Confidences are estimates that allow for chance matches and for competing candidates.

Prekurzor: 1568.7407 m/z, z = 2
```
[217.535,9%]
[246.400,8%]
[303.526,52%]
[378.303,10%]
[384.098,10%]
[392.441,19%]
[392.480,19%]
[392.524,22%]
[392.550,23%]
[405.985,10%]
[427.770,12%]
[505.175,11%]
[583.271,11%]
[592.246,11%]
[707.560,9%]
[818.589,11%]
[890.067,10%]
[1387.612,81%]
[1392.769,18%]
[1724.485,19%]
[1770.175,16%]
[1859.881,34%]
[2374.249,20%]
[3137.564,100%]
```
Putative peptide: ALLC[Carbamidomethyl]PTMFDLDPYVIPMSFDQVSYEGK
Match probability: 0.60
Competing matches: none of these, probability 0.40
Fragment annotation:
ion	m/z
y12	1387.61
y16	1859.88
internal PTMFD	592.25
y5	583.27

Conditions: Organism(s): Schistosoma mansoni. The sample: material: esophageal fragment; time: adult, 45 days after mouse infection. Enzyme used for proteolysis: trypsin.